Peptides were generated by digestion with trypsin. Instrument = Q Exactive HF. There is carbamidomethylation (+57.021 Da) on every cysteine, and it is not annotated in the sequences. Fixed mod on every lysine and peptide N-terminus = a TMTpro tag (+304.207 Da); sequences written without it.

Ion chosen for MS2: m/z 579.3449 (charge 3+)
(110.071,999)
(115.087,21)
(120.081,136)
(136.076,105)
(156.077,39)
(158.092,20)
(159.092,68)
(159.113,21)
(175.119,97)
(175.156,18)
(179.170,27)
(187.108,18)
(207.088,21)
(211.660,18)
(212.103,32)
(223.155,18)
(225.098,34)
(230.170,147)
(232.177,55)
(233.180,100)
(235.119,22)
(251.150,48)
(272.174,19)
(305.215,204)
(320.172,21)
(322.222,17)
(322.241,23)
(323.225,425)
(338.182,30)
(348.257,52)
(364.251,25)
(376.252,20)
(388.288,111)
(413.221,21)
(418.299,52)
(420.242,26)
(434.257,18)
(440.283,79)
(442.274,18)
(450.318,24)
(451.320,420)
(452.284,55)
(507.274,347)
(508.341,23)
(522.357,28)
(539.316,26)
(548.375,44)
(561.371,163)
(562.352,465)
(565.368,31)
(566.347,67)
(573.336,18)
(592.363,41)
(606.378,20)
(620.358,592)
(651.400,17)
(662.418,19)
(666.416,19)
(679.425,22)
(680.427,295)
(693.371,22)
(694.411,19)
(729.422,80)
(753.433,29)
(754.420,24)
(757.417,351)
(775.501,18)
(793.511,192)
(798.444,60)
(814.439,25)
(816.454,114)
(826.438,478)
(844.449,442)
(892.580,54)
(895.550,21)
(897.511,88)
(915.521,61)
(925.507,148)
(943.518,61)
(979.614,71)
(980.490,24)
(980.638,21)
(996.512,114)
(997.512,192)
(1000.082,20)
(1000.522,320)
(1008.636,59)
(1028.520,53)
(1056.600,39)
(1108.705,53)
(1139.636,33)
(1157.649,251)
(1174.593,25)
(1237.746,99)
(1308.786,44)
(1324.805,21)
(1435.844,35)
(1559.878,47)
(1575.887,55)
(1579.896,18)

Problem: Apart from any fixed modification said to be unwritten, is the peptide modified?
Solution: No, none.

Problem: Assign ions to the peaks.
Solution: 451.32 y1, 680.43 y3, 793.51 y4, 892.58 y5, 979.61 y6, 507.27 b2, 620.36 b3, 757.42 b4, 844.45 b5, 943.52 b6, 1056.60 b7, 1157.65 b8, 561.37 y2-H2O, 562.35 y2-NH3, 662.42 y3-H2O, 775.50 y4-H2O, 606.38 y8-H2O^2, 826.44 b5-H2O, 925.51 b6-H2O, 1139.64 b8-H2O, 364.25 a1, 592.36 a3, 729.42 a4, 816.45 a5, 915.52 a6, 573.34 parent-H2O^3, 159.11 int(SV-CO), 187.11 int(SV), 207.09 int(HS-H2O), 223.16 int(LH-CO), 225.10 int(HS), 251.15 int(LH), 320.17 int(LHS-H2O), 338.18 int(LHS), 110.07 immonium H, 305.22 cleaved tag

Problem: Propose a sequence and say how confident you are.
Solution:
1. SDLHSVLTQK 0.99

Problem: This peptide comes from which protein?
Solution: Autophagy-related protein 16-1 (Atg16l1, A0A0G2K9U6), residues 46 to 55 (shared; other genes: 1).